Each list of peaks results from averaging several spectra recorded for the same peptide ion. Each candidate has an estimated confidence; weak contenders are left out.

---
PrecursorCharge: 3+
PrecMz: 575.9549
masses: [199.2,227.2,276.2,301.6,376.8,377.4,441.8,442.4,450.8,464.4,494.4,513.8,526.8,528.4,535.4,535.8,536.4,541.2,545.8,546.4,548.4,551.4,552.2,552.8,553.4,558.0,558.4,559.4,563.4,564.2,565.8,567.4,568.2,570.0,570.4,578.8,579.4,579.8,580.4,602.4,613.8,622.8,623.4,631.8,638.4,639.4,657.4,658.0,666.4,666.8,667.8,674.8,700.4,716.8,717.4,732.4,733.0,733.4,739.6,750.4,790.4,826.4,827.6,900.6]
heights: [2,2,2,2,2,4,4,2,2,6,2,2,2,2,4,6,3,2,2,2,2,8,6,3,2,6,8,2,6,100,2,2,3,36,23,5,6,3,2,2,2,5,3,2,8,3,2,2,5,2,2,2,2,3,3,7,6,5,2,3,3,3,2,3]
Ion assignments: [(377.4, "y3+"), (464.4, "y4+"), (494.4, "b10++"), (528.4, "b5+"), (551.4, "y5+"), (564.2, "y11++"), (570.0, "p-H2O+++"), (638.4, "y6+"), (639.4, "y6+ isotope"), (700.4, "b7+"), (900.6, "b9+")]
Peptide: LLDGEATTVSTSSSTTR
Estimated confidence: secure, 99%
Elemental formula: C69H120N20O31
Theoretical neutral mass: 1724.8428 Da
Bonds covered: 9 of 16
Order not shown by the fragments: L1-E5, T8-V9, T15-R17

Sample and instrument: Sample from Danio rerio. The fragments were produced by CID. Fragment tolerance: 0.5 m/z.